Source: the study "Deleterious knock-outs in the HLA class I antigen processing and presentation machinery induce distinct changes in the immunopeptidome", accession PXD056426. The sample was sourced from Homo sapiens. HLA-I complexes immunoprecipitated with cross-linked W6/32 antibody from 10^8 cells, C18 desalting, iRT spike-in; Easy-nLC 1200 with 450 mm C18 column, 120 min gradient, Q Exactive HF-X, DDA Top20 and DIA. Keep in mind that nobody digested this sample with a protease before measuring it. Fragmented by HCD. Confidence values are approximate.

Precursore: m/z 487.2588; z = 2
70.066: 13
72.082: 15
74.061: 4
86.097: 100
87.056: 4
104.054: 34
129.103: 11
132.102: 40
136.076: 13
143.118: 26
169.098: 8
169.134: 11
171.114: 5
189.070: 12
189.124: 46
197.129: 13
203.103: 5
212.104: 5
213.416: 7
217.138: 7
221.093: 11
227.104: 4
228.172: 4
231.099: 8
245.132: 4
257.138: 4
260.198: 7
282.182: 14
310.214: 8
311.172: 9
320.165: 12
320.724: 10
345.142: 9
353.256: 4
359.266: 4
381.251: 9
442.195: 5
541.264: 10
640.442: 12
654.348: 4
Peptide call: TENPVIMGL (confidence 99%)
Molecular formula: C42H72N10O14S | Calculated monoisotopic mass: 972.4950 Da | Mass error: +8.2 ppm | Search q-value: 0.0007 | Protein: Probable ATP-dependent RNA helicase DDX6 (DDX6, P26196) | Protein positions: 6-14 | Taxon: Homo sapiens | Residues whose order the peaks leave open: T1-E2
Fragment annotation:
* 86.097 = imm(L/I)
* 189.124 = y2
* 132.102 = y1
* 104.054 = imm(M)
* 72.082 = imm(V)
* 70.066 = imm(P)
* 197.129 = int. PV
* 320.165 = y3
* 189.070 = int. MG
* 169.134 = int. PV-CO
* 541.264 = b5
* 345.142 = b3
* 311.172 = int. NPV
* 231.099 = b2
* 310.214 = int. PVI
* 217.138 = int. IM-CO
* 203.103 = a2
* 442.195 = b4
* 212.104 = int. NP
* 171.114 = y2-H2O
* 74.061 = a1
* 654.348 = b6
* 245.132 = int. IM
* 87.056 = imm(N)